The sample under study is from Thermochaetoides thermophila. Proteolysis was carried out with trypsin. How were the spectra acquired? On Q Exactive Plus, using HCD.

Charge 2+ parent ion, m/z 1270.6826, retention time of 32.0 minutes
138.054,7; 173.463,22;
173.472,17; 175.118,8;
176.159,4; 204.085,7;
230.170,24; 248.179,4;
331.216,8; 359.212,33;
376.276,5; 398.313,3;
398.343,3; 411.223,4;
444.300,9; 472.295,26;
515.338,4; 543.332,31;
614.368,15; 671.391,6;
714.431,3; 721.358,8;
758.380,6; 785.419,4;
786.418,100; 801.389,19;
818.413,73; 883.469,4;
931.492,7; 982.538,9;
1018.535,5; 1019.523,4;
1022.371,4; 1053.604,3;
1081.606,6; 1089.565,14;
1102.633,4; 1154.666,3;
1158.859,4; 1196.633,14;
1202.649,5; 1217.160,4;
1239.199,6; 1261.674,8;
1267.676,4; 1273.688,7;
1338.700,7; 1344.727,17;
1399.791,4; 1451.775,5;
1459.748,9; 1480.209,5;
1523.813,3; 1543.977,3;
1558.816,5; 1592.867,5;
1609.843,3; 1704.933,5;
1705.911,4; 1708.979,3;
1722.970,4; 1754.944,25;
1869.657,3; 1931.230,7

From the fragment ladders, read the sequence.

Precursor (2+) at m/z 1270.6826: neutral mass 2539.351 Da.

y series, reading in from the C-terminus, initial value water plus a proton (19.018):
y1 175.118: +156.100 = R
y? 721.358: +546.240 = an unassigned stretch
y? 818.413: +97.055 = P
y? 931.492: +113.079 = L/I
y? 1018.535: +87.043 = S
y? 1089.565: +71.030 = A
y? 1202.649: +113.084 = L/I
y? 1273.688: +71.039 = A
y? 1344.727: +71.039 = A
y? 1459.748: +115.021 = D
y? 1558.816: +99.068 = V
y? 1754.944: +196.128 = possibly P + V
Delta (MH+ - last y): 785.41 = an unassigned stretch

Starting from a proton (1.007), the b series reads from the N-terminus:
b1 359.212: +358.205 = E with the terminal +229.16
b2 472.295: +113.083 = L/I
b3 543.332: +71.037 = A
b4 614.368: +71.036 = A
b5 671.391: +57.023 = G
b6 786.418: +115.027 = D
b7 883.469: +97.051 = P
b8 982.538: +99.069 = V
b9 1081.606: +99.068 = V
b10 1196.633: +115.027 = D
b11 1267.676: +71.043 = A
b12 1338.700: +71.024 = A

The steps fix (tmt)-ELAAGDPVVDAALASLP[546.240]R, where a mass stands for residues that they leave open. Leu and Ile weigh the same, so both are written L.

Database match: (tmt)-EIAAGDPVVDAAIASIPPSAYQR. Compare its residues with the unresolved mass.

PSAYQ accounts for the 546.240 gap (calc. 546.244).
Whole peptide: calculated 2539.349 Da, measured 2539.351.

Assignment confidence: very high
Matched peaks: y1+ 175.118; y6+ 721.358; y7+ 818.413; y8+ 931.492; y9+ 1018.535; y10+ 1089.565; y11+ 1202.649; y12+ 1273.688; y13+ 1344.727; y14+ 1459.748; y15+ 1558.816; y17+ 1754.944; b1+ 359.212; b2+ 472.295; b3+ 543.332; b4+ 614.368; b5+ 671.391; b6+ 786.418; b7+ 883.469; b8+ 982.538; b9+ 1081.606; b10+ 1196.633; b11+ 1267.676; b12+ 1338.700; y7-NH3+ 801.389; b16-H2O+ 1704.933; a1+ 331.216; a2+ 444.300; a3+ 515.338; parent-H2O++ 1261.674; int. DPVV 411.223; whole tag 230.170